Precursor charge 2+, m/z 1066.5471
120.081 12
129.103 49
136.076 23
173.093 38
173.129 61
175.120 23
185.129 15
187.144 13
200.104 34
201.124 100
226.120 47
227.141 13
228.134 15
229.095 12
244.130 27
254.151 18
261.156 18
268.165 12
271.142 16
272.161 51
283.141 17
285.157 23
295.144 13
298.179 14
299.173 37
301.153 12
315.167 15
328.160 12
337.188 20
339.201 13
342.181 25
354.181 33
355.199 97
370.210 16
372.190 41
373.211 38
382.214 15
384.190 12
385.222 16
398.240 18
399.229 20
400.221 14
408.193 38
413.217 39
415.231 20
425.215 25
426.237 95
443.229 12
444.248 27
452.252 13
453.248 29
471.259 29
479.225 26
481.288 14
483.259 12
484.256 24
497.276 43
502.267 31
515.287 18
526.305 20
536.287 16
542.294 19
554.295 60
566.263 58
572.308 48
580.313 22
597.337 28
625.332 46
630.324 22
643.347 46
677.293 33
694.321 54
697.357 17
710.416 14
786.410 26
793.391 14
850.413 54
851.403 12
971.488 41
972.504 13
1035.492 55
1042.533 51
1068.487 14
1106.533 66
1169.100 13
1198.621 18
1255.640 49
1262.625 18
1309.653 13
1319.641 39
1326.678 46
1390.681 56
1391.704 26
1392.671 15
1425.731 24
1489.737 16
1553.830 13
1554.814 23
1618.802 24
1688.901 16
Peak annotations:
y1-H2O 129.103
AT internal 173.093
a2 173.129
LA internal 185.129
AAG internal 200.104
b2 201.124
VQ internal 228.134
y2-NH3 244.130
b3-H2O 254.151
y2 261.156
AAGA internal 271.142
b3 272.161
QGV internal 285.157
AGAV internal 299.173
TAAG internal 301.153
VQS internal 315.167
GQGV internal 342.181
b4-H2O 355.199
GVQS internal 372.190
b4 373.211
y3 408.193
QGVQ internal 413.217
y4-CH4SO 415.231
b5-H2O 426.237
b5 444.248
y4 479.225
b6-H2O 497.276
y5-CH4SO 502.267
b6 515.287
b7-H2O 554.295
y5 566.263
b7 572.308
b8-H2O 625.332
y6-CH4SO 630.324
b8 643.347
y6-NH3 677.293
y6 694.321
y8-CH4SO 786.410
y7 793.391
y8 850.413
y10 1035.492
y11-CH4SO 1042.533
y11 1106.533
y13-CH4SO 1198.621
y14-CH4SO 1255.640
y13 1262.625
y14 1319.641
y15-CH4SO 1326.678
y15 1390.681
y16 1489.737
Best match: SLATAAGAVAGGVAGQGVQSAM(ox)NK (firm)
Chemical formula: C87H150N28O32S
Precursor mass error: +4.9 ppm
Explained intensity: 68%
Precursor neutral mass: 2131.080 Da

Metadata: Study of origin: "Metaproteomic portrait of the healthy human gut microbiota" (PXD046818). Experimental condition: organism: human gut metagenome; material: feces; clinical group: healthy. The protease used was trypsin. Spectra were recorded on orbitrap using HCD fragmentation.